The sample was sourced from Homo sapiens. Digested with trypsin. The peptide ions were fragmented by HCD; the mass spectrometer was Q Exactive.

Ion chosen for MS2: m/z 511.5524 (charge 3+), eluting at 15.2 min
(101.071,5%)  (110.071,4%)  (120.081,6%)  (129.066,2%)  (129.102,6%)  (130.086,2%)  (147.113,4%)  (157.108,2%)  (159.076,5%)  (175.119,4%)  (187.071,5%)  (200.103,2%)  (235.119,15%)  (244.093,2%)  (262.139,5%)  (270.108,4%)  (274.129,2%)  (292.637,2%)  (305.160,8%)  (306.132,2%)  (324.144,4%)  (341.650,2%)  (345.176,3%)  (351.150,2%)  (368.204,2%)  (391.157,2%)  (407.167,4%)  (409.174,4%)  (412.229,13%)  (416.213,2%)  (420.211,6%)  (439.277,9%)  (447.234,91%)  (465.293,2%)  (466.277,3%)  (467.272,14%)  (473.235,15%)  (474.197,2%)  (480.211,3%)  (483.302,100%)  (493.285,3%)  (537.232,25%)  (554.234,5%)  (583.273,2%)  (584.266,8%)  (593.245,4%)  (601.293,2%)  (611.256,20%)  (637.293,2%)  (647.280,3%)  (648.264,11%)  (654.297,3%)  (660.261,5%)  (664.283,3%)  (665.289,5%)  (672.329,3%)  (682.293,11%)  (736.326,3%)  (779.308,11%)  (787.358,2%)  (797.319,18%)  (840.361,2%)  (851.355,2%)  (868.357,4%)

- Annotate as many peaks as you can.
  101.071 (imm. Q); 110.071 (imm. H); 120.081 (imm. F); 129.102 (y1-H2O); 130.086 (y1-NH3); 147.113 (y1); 235.119 (b2); 244.093 (internal GAD); 262.139 (y2); 270.108 (internal PGD); 274.129 (b3-H2O); 306.132 (b6++); 341.650 (b7++); 345.176 (y3-CH4SO); 391.157 (internal DFGA); 407.167 (b4); 409.174 (y3); 416.213 (y4-CH4SO); 473.235 (y5-CH4SO); 474.197 (internal PGDFG); 480.211 (y4); 537.232 (y5); 554.234 (b5); 593.245 (b6-H2O); 601.293 (y6-CH4SO); 611.256 (b6); 648.264 (y6-NH3); 654.297 (a7); 664.283 (b7-H2O); 665.289 (y6); 672.329 (y7-CH4SO); 682.293 (b7); 736.326 (y7); 779.308 (b8-H2O); 787.358 (y8-CH4SO); 797.319 (b8); 840.361 (a9); 851.355 (y8); 868.357 (b9)

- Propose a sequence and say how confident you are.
  HPGDFGADAQGAM[Oxidation]N[Deamidated]K [0.99]

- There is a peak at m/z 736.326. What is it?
  The ion at m/z 736.326 is y7, corresponding to the last 7 residues (AQGAMNK), charge 1+.

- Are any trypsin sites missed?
  None.

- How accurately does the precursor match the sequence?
  The error is -0.5 ppm, given a calculated m/z of 511.5527.

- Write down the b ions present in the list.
  b2, b4, b5, b6, b7, b8 and b9.